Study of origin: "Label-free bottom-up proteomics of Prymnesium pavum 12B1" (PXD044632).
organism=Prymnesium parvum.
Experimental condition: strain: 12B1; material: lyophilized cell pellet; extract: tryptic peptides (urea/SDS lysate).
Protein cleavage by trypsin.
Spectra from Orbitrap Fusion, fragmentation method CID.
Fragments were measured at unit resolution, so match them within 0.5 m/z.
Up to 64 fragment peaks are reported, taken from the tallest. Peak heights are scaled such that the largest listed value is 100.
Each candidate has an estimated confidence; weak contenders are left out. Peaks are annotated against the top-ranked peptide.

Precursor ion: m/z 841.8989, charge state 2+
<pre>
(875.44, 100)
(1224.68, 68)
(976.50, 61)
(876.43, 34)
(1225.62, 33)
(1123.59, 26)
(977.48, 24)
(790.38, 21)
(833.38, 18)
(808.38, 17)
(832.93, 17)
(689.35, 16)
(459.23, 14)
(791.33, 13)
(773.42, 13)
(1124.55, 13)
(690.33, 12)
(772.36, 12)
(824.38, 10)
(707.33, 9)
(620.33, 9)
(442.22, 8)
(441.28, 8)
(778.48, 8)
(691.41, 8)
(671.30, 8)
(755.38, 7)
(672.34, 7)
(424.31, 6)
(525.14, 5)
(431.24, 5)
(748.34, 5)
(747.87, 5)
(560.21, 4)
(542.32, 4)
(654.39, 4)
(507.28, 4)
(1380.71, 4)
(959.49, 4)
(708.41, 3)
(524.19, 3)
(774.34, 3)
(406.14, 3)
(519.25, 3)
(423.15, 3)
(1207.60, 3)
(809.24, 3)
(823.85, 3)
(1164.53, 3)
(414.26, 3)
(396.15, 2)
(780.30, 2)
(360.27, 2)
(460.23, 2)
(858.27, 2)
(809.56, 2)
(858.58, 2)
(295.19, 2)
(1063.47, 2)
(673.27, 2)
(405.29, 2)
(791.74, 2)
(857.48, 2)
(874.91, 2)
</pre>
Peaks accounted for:
y4+	405.29
y5+ +N	519.25
y6+ +T	620.33
y7+ +A	691.41
y8+ +S	778.48
y9+ +P	875.44
y10+ +T	976.50
y11+ +F	1123.59
y12+ +T	1224.68
y14+ +GV	1380.71
y15++ +N	747.87
b4+	360.27
b5+ +V	459.23
b6+ +T	560.21
b7+ +F	707.33
b8+ +T	808.38
b11+ +PSA	1063.47
b12+ +T	1164.53
y9-H2O+	857.48
y10-NH3+	959.49
y12-NH3+	1207.60
b5-H2O+	441.28
b5-NH3+	442.22
b6-H2O+	542.32
b7-H2O+	689.35
b8-H2O+	790.38
a5+	431.24
p-H2O++	832.93
b5+ isotope	460.23
b7+ isotope	708.41
b8-H2O+ isotope	791.33
b8+ isotope	809.24
y9+ isotope	876.43
y10+ isotope	977.48
y11+ isotope	1124.55
y12+ isotope	1225.62
Ranked matches:
- TSNGVTFTPSATNSNGK | almost certain, 99%
Modified residues: none
Molecular formula: C69H111N21O28
Error: -4.5 ppm
Backbone bonds with an ion: 12 of 16
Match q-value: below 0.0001
Protein: Uncharacterized protein (AB1Y20_001295, A0AB34K7E0)
Protein's organism: Prymnesium parvum
Measured neutral mass: 1681.783 Da
Order not shown by the fragments: T1-S2, S14-K17